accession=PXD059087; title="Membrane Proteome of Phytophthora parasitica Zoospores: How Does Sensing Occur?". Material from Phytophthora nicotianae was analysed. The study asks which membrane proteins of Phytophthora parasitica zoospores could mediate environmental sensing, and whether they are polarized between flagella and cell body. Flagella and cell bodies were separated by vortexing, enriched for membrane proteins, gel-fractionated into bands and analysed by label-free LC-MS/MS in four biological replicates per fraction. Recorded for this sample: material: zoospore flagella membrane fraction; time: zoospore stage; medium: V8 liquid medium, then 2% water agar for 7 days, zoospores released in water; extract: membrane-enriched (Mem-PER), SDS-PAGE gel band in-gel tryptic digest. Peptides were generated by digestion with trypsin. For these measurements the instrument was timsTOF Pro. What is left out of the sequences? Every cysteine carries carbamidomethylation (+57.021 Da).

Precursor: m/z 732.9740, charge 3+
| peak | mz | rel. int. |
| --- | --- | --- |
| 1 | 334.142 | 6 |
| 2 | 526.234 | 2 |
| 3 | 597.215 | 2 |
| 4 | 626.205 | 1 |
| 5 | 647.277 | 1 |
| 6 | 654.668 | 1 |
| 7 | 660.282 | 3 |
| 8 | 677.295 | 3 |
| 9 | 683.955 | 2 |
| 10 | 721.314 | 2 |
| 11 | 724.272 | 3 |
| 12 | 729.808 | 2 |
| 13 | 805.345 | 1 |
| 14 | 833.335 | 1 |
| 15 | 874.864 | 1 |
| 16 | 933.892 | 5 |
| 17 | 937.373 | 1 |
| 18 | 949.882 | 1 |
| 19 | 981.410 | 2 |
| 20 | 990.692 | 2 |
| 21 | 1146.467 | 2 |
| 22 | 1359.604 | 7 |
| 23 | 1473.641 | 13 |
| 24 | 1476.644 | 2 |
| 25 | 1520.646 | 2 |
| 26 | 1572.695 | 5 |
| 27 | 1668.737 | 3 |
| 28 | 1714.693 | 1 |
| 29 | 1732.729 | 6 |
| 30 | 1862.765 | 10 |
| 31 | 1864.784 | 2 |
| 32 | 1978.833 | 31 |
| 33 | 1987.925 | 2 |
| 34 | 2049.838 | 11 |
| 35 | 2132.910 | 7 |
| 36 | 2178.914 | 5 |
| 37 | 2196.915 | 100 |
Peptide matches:
1. FADMCVNGRPEDQPEEM[Oxidation]R (almost certain, 99%)
Mods: oxidation on M17; Chemical formula: C88H137N27O33S3; Calculated mass: 2195.9034 Da; Error: -1.5 ppm; Observed mass: 2195.900 Da
Marked peaks: b3 (334.14); b9++ (526.23); y5 (677.30); y17+++ (683.96); b6 (724.27); y6 (805.35); y16-NH3++ (981.41); y9 (1146.47); y11 (1359.60); y12 (1473.64); b13 (1520.65); y13 (1572.70); y14-CH4SO (1668.74); y14-H2O (1714.69); y14 (1732.73); y16 (1978.83); y17 (2049.84); prec (2196.92)